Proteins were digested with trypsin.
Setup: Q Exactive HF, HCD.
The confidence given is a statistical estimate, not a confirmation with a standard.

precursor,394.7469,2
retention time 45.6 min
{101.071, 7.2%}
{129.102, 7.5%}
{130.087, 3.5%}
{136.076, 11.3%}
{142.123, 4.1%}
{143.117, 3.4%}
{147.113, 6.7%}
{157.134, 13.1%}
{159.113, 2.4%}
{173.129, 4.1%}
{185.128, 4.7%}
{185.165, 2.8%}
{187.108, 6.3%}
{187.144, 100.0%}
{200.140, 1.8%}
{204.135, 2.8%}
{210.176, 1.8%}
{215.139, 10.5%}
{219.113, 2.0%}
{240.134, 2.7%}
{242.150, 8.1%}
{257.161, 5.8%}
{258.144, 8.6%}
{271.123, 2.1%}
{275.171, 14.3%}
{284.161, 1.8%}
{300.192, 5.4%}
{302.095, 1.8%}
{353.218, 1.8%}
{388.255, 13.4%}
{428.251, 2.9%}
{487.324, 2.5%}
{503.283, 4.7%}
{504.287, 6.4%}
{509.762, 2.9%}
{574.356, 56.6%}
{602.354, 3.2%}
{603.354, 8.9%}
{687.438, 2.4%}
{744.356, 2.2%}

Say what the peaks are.
187.144 -> a2, 574.356 -> y5, 275.171 -> y2, 388.255 -> y3, 215.139 -> b2, 258.144 -> y2-NH3, 242.150 -> internal-LQ, 129.102 -> y1-H2O, 101.071 -> Q immonium, 147.113 -> y1, 187.108 -> internal-SV, 257.161 -> y2-H2O, 300.192 -> internal-ISV, 130.087 -> y1-NH3, 428.251 -> internal-SVLQ, 487.324 -> y4, 159.113 -> internal-SV-CO, 687.438 -> y6, 284.161 -> b3-H2O

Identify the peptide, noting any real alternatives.
TISVLQK
Match probability: 0.99

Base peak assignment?
m/z 187.144 is assigned as a2, that is, the first 2 residues (TI), charge 1+, minus CO.

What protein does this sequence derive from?
HAD family hydrolase (BSQ49_04750, A0A3Q8CCX1, Liquorilactobacillus hordei), residues 25 to 31.

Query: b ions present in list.
b2.